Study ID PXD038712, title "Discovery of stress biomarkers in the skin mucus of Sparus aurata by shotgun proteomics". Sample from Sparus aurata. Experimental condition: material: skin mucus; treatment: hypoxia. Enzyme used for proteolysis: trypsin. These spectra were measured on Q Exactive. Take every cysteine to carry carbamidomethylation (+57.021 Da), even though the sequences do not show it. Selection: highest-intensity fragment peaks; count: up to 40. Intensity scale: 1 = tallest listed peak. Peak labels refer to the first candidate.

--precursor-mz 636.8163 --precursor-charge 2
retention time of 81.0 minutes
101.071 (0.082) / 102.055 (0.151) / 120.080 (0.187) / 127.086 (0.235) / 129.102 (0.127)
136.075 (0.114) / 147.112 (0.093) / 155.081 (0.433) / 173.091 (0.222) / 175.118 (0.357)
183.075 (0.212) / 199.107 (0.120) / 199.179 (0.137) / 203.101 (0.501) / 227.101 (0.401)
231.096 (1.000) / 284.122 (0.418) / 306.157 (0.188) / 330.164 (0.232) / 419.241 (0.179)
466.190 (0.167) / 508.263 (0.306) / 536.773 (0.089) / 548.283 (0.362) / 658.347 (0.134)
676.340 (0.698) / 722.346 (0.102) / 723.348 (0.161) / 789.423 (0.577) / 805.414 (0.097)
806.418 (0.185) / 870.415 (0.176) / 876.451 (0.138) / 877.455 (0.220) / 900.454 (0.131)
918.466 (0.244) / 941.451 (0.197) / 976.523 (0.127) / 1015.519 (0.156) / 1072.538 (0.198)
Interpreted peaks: y1 175.12; y2 306.16; y3 419.24; y4 548.28; y5 676.34; y6 789.42; y7 918.47; y8 1015.52; y8(2+) 508.26; y9 1072.54; y9(2+) 536.77; y5-17(2+) 330.16; y7-18 900.45; b2-18 183.08; b5-18 466.19; a1 102.06; a2 173.09; GP-28 internal 127.09; GP internal 155.08; PE-28 internal 199.11; PE internal 227.10; GPE internal 284.12; Imm-Q 101.07
Rank 1: EAGPELQEIMR, 99%
Mods: none
Precursor mass error: +0.0 ppm
Share of listed intensity explained: 63%
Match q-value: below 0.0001
Source protein: AIG1-type G domain-containing protein (A0A671XGK3)
Location: 140-150
Taxon: Sparus aurata
Measured neutral mass: 1271.618 Da